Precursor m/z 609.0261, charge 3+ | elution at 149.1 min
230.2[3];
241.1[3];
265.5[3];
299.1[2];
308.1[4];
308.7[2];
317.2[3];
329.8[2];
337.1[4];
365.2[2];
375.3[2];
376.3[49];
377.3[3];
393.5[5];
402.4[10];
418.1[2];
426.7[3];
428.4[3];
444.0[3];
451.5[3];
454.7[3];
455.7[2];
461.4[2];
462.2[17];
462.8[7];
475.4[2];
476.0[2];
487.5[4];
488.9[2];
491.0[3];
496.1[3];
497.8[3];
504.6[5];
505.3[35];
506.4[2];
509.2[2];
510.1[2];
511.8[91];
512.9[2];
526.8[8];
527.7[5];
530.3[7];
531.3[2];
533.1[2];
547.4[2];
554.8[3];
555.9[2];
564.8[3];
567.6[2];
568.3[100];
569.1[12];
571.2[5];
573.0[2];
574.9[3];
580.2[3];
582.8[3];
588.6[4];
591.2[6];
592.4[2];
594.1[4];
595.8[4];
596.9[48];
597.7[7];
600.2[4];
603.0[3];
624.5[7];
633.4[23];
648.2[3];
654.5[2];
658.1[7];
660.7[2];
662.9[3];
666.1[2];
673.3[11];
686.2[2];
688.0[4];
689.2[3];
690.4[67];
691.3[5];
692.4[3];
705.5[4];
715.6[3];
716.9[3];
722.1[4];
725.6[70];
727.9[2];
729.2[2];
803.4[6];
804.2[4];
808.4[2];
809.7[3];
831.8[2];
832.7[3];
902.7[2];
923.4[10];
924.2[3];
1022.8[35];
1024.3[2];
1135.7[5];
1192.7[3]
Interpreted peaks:
* 376.3 = y1
* 377.3 = y1 isotope
* 402.4 = y5++
* 462.2 = b6++
* 505.3 = y2
* 506.4 = y2 isotope
* 511.8 = b7++
* 530.3 = a3
* 568.3 = b8++
* 596.9 = b9++
* 633.4 = y3
* 673.3 = y4-NH3
* 690.4 = y4
* 705.5 = b4
* 725.6 = b11++
* 803.4 = y5
* 804.2 = y5 isotope
* 923.4 = b6
* 1022.8 = b7
* 1135.7 = b8
* 1192.7 = b9
Sequences that fit:
1. (+229.16)-LTNFFAVLGQEK(+229.16) | 99%
Modifications: a TMT 6/10/11-plex tag on the N-terminus and a TMT 6/10/11-plex tag on K12
Chemical formula: C80[13C]8H139N17[15N]2O22
Calculated monoisotopic mass: 1824.0551 Da
Share of listed intensity explained: 70%
Backbone bonds with an ion: 7 of 11
Cleavage: one end was not made by the enzyme

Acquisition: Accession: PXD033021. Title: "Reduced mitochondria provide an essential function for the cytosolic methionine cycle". Species of origin: Paratrimastix pyriformis. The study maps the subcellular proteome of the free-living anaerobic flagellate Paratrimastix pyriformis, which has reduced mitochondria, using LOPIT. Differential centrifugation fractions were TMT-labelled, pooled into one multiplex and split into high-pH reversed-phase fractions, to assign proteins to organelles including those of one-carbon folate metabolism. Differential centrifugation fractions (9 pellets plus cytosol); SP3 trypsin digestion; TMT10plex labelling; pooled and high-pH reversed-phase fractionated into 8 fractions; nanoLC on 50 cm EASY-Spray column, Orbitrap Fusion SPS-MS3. Protein cleavage by trypsin. Run on Orbitrap Fusion, fragmented with CID. The fragment scans are low resolution (about ±0.5 m/z).